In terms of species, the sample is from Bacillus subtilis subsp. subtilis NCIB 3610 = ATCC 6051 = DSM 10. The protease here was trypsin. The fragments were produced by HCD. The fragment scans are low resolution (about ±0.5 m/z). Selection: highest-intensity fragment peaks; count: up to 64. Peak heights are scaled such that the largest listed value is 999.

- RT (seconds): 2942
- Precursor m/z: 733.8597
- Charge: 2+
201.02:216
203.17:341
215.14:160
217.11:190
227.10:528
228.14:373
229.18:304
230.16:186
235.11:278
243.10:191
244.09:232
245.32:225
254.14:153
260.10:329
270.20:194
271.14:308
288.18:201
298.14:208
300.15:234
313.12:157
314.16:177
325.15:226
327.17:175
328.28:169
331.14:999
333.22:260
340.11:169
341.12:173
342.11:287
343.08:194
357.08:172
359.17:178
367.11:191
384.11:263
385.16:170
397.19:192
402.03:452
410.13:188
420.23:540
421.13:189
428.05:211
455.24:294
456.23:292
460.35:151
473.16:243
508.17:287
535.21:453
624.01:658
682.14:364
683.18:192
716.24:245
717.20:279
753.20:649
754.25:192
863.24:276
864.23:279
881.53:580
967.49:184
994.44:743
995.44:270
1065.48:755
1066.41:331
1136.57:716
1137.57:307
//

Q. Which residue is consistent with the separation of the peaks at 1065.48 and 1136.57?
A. A gap of 71.09 fits alanine (A), residue mass 71.04.

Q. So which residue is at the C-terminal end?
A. The residue is lysine (K).

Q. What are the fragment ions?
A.
y2 +WK 333.22
y3 +S 420.23
y4 +D 535.21
y5 +F 682.14
y6 +A 753.20
y7 +Q 881.53
y8 +L 994.44
y9 +A 1065.48
y10 +A 1136.57
b2 +AM 203.17
b3 +Q 331.14
b4 +A 402.03
b5 +A 473.16
b3-H2O 313.12
b3-NH3 314.16
b4-H2O 384.11
b5-H2O 455.24
y3 isotope 421.13
y5 isotope 683.18
y6 isotope 754.25
y8 isotope 995.44
y9 isotope 1066.41
y10 isotope 1137.57

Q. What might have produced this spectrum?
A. AMQAALQAFDSWK
Confidence: very strong, 99%

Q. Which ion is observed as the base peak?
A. The peak at m/z 331.14 comes from b3, that is, the first 3 residues (AMQ), charge 1+.

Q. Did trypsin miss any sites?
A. The peptide contains none.

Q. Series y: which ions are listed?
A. y2, y3, y4, y5, y6, y7, y8, y9 and y10.

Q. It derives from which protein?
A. 1-pyrroline-5-carboxylate dehydrogenase (rocA, P39634), residues 78 to 90.